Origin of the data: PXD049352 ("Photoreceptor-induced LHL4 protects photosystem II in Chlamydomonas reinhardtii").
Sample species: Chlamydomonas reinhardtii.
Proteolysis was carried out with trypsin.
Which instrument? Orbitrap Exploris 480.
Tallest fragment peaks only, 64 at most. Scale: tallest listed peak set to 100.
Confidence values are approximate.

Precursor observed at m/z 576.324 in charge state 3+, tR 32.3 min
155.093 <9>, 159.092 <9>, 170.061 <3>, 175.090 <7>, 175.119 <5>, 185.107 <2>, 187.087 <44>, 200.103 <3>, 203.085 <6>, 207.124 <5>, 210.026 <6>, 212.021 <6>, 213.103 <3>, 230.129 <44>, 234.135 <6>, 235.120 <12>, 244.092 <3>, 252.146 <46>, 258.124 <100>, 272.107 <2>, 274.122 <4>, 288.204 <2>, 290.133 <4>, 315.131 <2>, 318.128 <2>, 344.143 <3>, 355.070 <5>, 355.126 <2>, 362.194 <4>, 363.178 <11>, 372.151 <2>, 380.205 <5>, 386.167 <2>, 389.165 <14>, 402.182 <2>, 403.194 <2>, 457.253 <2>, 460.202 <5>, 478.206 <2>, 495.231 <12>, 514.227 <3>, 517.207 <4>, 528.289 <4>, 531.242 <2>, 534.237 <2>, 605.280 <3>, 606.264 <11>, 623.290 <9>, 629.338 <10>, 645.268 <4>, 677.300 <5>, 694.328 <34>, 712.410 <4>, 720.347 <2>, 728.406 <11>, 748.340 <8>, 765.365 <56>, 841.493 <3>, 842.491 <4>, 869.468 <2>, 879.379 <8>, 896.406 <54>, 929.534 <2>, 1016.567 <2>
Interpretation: AELRNKSSIVTAQGPR (confidence 90%)
Elemental formula: C72H127N25O24; Theoretical neutral mass: 1725.9486 Da; Backbone bonds with an ion: 7 of 15; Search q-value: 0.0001; Protein match: Uncharacterized protein (CHLRE_07g340200v5, A8ITK6); Location: 151-166; Taxon: Chlamydomonas reinhardtii; Residues the ladder does not order: A1-K6, Q13-P15
Fragment matches:
175.119: y1
457.253: y4
528.289: y5
629.338: y6
728.406: y7
841.493: y8
712.410: b6